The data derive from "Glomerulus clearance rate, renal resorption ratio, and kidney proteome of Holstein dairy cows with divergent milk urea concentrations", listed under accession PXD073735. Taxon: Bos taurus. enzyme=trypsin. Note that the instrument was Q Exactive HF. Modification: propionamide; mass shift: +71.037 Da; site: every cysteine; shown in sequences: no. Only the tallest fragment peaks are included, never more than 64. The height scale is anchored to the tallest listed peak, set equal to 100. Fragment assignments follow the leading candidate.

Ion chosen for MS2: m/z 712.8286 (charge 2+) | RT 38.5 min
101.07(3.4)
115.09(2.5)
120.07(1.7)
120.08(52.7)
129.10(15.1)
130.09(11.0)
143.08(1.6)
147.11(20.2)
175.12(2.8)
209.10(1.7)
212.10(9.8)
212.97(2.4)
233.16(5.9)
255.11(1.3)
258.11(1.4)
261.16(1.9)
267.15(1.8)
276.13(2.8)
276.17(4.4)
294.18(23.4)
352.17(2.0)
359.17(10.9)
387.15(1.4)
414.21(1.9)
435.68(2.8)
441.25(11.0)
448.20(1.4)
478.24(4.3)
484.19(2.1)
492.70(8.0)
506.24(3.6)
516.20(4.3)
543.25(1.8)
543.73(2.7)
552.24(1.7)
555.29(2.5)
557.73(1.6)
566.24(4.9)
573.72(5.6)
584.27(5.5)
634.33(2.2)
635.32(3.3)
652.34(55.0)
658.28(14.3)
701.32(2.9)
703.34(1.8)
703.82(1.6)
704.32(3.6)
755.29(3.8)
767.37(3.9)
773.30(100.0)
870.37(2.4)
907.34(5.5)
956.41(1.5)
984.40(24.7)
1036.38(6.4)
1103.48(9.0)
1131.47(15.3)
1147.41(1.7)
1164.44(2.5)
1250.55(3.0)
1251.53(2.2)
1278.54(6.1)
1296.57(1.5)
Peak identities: y1+ +K 147.11, y2+ +F 294.18, y3+ +F 441.25, y4+ +N 555.29, y5+ +P 652.34, y6+ +D 767.37, y9++ +RED 584.27, b2+ +AA 143.08, b3+ +D 258.11, b4+ +R 414.21, b5+ +E 543.25, b6+ +D 658.28, b7+ +D 773.30, b7++ 387.15, b8+ +P 870.37, b8++ 435.68, b9+ +N 984.40, b9++ 492.70, b10+ +F 1131.47, b10++ 566.24, b11+ +F 1278.54, y1-H2O+ 129.10, y1-NH3+ 130.09, y2-H2O+ 276.17, y5-NH3+ 635.32, b9-NH3++ 484.19, b10-NH3++ 557.73, a2+ 115.09, a9+ 956.41, a10+ 1103.48, a11+ 1250.55, parent-H2O++ 703.82, parent-NH3++ 704.32, int(PN) 212.10, int(PNF) 359.17, int(PNFF) 506.24, int(DRED) 516.20, imm. F 120.08
First choice: AADREDDPNFFK
How sure: high
Competing matches: nothing close
Modifications: none
Formula: C62H89N17O22
Calculated mass: 1423.6368 Da
Precursor error: +4.1 ppm
Matched intensity: 86%
Bond coverage: 10 of 11
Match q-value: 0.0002